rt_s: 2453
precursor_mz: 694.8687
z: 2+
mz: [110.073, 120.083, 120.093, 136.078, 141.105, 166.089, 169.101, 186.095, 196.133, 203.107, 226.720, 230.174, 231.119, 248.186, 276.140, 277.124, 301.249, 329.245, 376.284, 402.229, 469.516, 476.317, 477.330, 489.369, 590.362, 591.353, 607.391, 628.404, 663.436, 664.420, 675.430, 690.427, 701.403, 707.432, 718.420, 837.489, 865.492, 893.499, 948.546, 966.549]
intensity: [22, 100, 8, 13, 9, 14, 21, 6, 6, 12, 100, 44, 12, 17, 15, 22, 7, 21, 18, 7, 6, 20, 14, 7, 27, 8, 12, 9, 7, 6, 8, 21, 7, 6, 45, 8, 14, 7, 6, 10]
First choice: [+229.1629]-VFNQFTEQF
Certainty: 99%
Monoisotopic mass: 1387.6975 Da
Intensity explained: 53%
Precursor neutral mass: 1387.723 Da
Order taken from the database: E7-Q8
Assigned peaks: 166.089 (y1), 329.245 (b1), 476.317 (b2), 590.362 (b3), 718.420 (b4), 865.492 (b5), 966.549 (b6), 276.140 (y2-H2O), 277.124 (y2-NH3), 701.403 (b4-NH3), 948.546 (b6-H2O), 301.249 (a1), 690.427 (a4), 837.489 (a5), 120.083 (imm. F), 230.174 (tag ion)

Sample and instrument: Organism: Arabidopsis thaliana. Sample details: material: whole seedlings. Peptides were produced with trypsin as the protease. Recorded with HCD fragmentation (instrument: Q Exactive).